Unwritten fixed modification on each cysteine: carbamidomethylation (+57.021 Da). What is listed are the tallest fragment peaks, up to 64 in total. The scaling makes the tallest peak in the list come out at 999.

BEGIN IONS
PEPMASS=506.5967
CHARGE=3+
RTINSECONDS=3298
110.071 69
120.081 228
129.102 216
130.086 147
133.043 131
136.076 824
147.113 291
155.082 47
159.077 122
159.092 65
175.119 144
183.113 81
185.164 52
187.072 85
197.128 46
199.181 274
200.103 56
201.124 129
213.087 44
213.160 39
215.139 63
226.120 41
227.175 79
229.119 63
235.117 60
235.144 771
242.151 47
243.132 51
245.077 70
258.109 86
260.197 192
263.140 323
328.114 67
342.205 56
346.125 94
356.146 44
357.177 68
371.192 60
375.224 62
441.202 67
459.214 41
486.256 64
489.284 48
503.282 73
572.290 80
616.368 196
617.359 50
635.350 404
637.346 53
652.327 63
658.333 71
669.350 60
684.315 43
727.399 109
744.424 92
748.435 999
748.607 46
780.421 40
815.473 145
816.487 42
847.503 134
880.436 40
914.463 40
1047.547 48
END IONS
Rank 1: IIDETMAQLQDLK
P(correct): 90%
Chemical formula: C65H112N16O23S
Theoretical neutral mass: 1516.7807 Da
Precursor mass error: -8.2 ppm
Cleavages seen: 10 of 12
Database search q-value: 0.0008
Precursor neutral mass: 1516.768 Da
Assignments:
147.11: y1
260.20: y2
375.22: y3
503.28: y4
616.37: y5
744.42: y6
1047.55: y9
227.18: b2
342.21: b3
572.29: b5
129.10: y1-H2O
130.09: y1-NH3
486.26: y4-NH3
727.40: y6-NH3
199.18: a2
328.11: DET-H2O internal
346.13: DET internal
357.18: LQD internal

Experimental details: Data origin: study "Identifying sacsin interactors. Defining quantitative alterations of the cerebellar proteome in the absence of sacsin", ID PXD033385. Organisms in this study: Homo sapiens and Mus musculus. Experimental condition: strain: C57BL/6; material: cerebellum; genotype: Sacs knockout; extract: whole tissue lysate (8 M urea); method: Orbitrap Exploris 480. Cleaved with trypsin. Note that fragmentation was by HCD.